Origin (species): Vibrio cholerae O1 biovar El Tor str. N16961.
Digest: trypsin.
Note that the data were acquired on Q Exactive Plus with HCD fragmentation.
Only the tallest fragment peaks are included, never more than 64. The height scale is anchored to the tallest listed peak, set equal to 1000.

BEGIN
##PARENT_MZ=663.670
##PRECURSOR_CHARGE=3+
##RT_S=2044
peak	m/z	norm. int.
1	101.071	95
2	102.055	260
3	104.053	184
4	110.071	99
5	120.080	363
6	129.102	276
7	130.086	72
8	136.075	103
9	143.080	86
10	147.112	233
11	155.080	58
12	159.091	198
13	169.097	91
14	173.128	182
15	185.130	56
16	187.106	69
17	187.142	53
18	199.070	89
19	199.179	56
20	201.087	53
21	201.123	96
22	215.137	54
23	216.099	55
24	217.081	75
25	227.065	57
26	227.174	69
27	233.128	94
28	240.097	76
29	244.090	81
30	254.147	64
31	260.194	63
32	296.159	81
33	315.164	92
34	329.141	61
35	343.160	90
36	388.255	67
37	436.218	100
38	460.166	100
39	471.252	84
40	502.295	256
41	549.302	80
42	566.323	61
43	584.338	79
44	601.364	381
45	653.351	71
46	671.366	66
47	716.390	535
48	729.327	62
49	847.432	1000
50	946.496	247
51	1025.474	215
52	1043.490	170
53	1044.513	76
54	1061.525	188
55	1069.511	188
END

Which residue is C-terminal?
K, lysine.

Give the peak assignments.
147.112: y1, 260.194: y2, 388.255: y4, 502.295: y5, 601.364: y6, 716.390: y7, 847.432: y8, 946.496: y9, 1061.525: y10, 471.252: b5, 584.338: b6, 671.366: b7, 1043.490: b10, 129.102: y1-H2O, 130.086: y1-NH3, 296.159: b3-NH3, 566.323: b6-H2O, 653.351: b7-H2O, 1025.474: b10-H2O, 101.071: a1, 173.128: internal LS-CO, 187.142: internal TL-CO, 199.070: internal SE-H2O, 201.123: internal LS, 215.137: internal TL, 216.099: internal QD-CO, 217.081: internal SE, 244.090: internal QD, 329.141: internal DVN, 343.160: internal QDV, 460.166: internal SEQD, 102.055: E immonium, 104.053: M immonium

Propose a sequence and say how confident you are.
QAIGTLSEQDVMDVNAGLK, 99%

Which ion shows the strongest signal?
The m/z 847.432 peak is y8, meaning the last 8 residues (MDVNAGLK), charge 1+.

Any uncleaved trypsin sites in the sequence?
Missed cleavages: none.

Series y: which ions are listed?
y1, y2, y4, y5, y6, y7, y8, y9 and y10.